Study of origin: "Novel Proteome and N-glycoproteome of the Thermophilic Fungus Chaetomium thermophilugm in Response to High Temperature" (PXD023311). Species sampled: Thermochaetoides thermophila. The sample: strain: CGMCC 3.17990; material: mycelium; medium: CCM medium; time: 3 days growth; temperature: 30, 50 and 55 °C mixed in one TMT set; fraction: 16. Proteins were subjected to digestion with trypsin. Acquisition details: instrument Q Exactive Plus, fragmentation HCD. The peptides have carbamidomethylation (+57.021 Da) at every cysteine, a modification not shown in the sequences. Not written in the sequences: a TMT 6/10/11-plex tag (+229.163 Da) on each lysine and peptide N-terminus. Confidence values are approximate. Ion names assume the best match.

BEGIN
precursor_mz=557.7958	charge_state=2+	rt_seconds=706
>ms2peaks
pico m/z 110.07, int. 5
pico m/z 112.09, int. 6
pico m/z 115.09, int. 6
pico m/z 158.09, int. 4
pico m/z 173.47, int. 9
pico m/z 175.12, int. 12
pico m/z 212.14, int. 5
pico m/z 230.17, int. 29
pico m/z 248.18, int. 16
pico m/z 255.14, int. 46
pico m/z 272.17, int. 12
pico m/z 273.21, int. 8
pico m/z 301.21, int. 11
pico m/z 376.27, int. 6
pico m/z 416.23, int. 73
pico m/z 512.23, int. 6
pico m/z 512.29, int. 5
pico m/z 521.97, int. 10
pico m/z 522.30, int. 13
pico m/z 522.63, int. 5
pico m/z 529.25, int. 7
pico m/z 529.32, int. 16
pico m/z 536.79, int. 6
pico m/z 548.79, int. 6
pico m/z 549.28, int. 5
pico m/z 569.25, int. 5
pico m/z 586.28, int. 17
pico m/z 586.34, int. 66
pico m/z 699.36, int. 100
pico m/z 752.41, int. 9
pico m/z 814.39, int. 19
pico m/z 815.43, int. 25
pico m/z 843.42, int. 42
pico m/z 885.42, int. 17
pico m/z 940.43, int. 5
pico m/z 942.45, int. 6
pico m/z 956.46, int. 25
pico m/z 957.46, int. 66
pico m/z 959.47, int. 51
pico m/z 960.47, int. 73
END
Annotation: y1 +R 175.12, y2 +P 272.17, y4 +PC 529.25, y5 +G 586.28, y6 +L 699.36, y7 +D 814.39, b1 +A 301.21, b2 +D 416.23, b3 +L 529.32, b4 +G 586.34, b6 +PC 843.42, y1-NH3 158.09, y2-NH3 255.14, y4-NH3 512.23, y5-NH3 569.25, a1 273.21, a6 815.43, precursor-H2O++ 548.79, precursor-NH3++ 549.28, immonium R-NH3 112.09, tag ion 230.17
Peptide: ADLGPCPR (99%)
Mods: only the fixed ones
Chemical formula: C44[13C]4H80N13[15N]O14S
Explained intensity: 60%
Bonds covered: 6 of 7
From protein: Uncharacterized protein (CTHT_0064370, G0SEN4)
Neutral mass: 1113.577 Da
Residues whose order the peaks leave open: P5-C6